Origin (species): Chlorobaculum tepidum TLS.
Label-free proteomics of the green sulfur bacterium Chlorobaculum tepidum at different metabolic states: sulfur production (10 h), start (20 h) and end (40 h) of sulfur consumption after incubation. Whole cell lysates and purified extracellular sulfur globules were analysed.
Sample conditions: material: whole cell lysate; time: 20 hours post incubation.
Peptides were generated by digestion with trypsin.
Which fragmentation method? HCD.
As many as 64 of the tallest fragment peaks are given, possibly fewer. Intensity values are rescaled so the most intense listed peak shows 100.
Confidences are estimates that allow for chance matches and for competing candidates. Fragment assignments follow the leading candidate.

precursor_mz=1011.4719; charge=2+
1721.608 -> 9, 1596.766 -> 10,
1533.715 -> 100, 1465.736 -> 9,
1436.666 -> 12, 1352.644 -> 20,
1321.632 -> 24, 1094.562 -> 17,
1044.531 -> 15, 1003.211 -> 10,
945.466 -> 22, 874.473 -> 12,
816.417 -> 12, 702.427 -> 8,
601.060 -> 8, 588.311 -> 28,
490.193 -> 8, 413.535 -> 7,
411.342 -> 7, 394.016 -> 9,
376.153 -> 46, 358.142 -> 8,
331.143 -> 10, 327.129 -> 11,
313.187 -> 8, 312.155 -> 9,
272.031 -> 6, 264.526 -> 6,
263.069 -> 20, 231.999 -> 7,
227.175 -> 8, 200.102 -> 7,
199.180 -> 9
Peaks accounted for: 588.311 [y5], 816.417 [y7 +LD], 945.466 [y8 +E], 1044.531 [y9 +V], 1321.632 [y11 +NY], 1436.666 [y12 +D], 376.153 [b3 +IDM(+15.99)], 1533.715 [b13], 312.155 [b3-CH4SO], 358.142 [b3-H2O], 263.069 [internal-DM(+15.99)], 327.129 [internal-PDN], 490.193 [internal-PDNY]
ID: IDM(+15.99)IPDNYVELDVENAR
How sure: 0.90
Other contenders: nothing close
Modified residues: oxidation on M3; Calculated monoisotopic mass: 2020.9412 Da; Share of listed intensity explained: 63%; Bond coverage: 8 of 16; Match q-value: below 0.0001; Stretches of unproven order: I1-M3, I4-P5, N7-Y8, L11-D12, E14-R17